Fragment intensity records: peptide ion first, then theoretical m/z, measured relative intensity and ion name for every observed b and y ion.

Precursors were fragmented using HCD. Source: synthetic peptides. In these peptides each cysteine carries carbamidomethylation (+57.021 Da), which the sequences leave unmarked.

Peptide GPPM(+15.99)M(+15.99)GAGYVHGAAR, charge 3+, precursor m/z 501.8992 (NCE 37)
155.0815 60 b2
175.1190 32 y1
246.1561 7 y2
252.1343 10 b3
256.1404 56 y5++
305.6746 7 y6++
317.1932 9 y3
374.2146 91 y4
387.2063 6 y7++
415.7170 9 y8++
451.2356 7 y9++
479.7463 17 y10++
511.2736 100 y5
553.2640 12 y11++
610.3420 38 y6
626.7817 11 y12++
675.3081 17 y13++
731.2851 2 b8
773.4053 16 y7
830.4268 51 y8
901.4639 20 y9
958.4854 55 y10
1105.5208 11 y11

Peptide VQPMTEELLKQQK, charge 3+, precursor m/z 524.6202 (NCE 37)
147.1128 27 y1
228.1343 100 b2
275.1714 17 y2
403.2299 38 y3
443.7715 4 y7++
508.2928 4 y8++
531.3250 71 y4
558.8166 46 y9++
624.3369 42 y10++
644.4090 57 y5
672.8632 59 y11++
757.4930 38 y6
886.5356 36 y7
1015.5782 35 y8
1116.6259 75 y9
1247.6664 22 y10

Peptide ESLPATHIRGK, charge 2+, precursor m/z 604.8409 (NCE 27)
147.1128 1 y1
204.1343 1 y2
217.0819 11 b2
330.1660 3 b3
356.2166 1 y6++
360.2354 5 y3
391.7352 1 y7++
440.2616 100 y8++
473.3195 4 y4
496.8036 17 y9++
503.2774 1 b9++
531.7881 4 b10++
540.3196 6 y10++
599.3035 1 b6
610.3784 10 y5
711.4260 9 y6
736.3624 1 b7
782.4631 9 y7
849.4465 2 b8
879.5159 73 y8
992.6000 2 y9
1005.5476 1 b9

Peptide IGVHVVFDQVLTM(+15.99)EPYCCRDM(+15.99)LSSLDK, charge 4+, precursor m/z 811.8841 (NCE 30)
147.1128 33 y1
171.1128 4 b2
262.1397 15 y2
407.2401 7 b4
434.2398 8 b8++
462.2558 9 y4
498.2691 36 b9++
506.3085 29 b5
547.8033 9 b10++
605.3770 34 b6
752.4454 8 b7
830.8600 77 y13++
867.4723 27 b8
895.3813 26 y14++
968.8990 17 y15++
995.5309 100 b9
1019.4229 38 y16++
1044.4817 30 y26+++
1075.9648 23 y17++
1094.5994 47 b10

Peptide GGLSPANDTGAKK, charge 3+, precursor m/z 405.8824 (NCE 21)
115.0502 2 b2
147.1128 2 y1
228.1343 11 b3
252.6606 3 y5++
275.2078 1 y2
315.1663 11 b4
402.7141 4 y8++
403.2664 2 y4
412.2191 1 b5
451.2405 100 y9++
494.7565 91 y10++
504.3140 3 y5
535.2673 1 b12++
551.2986 10 y11++
619.3409 2 y6
733.3839 5 y7
804.4210 4 y8
901.4738 1 y9

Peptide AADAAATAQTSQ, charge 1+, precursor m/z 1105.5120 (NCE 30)
143.0815 8 b2
147.0764 19 y1
234.1084 25 y2
258.1085 43 b3
329.1456 74 b4
335.1561 29 y3
400.1827 100 b5
463.2147 30 y4
471.2198 81 b6
534.2518 16 y5
572.2675 75 b7
635.2995 14 y6
643.3046 37 b8
706.3366 12 y7
771.3632 19 b9
777.3737 3 y8
872.4108 15 b10

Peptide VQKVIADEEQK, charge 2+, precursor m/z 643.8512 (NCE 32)
147.1128 11 y1
228.1343 73 b2
275.1714 18 y2
356.2292 19 b3
404.2140 8 y3
455.2976 45 b4
506.7691 1 b9++
530.2877 44 y9++
533.2566 25 y4
568.3817 10 b5
594.3170 6 y10++
639.4188 3 b6
648.2835 22 y5
719.3206 58 y6
754.4457 2 b7
832.4047 100 y7
883.4883 2 b8
931.4731 80 y8
1012.5309 3 b9
1059.5681 68 y9
1140.5895 1 b10
1187.6266 1 y10

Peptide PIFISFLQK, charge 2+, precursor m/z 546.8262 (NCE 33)
147.1128 37 y1
211.1441 75 b2
268.1656 15 y4++
275.1714 9 y2
358.2125 26 b3
388.2554 15 y3
535.3239 16 y4
622.3559 40 y5
735.4399 20 y6
882.5084 100 y7
995.5924 25 y8

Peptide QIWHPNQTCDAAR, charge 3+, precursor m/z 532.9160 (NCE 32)
175.1190 29 y1
242.1499 8 b2
246.1561 12 y2
296.6290 10 y5++
317.1932 55 y3
347.1529 5 y6++
388.6956 3 b6++
428.2292 3 b3
432.2201 61 y4
452.7249 2 b7++
468.2036 2 y8++
516.7300 50 y9++
565.2881 3 b4
585.2595 15 y10++
592.2508 100 y5
662.3409 2 b5
676.2960 2 b11++
678.2991 15 y11++
693.2985 56 y6
734.8411 5 y12++
776.3839 13 b6
821.3571 22 y7
904.4424 2 b7
935.4000 18 y8
1032.4528 64 y9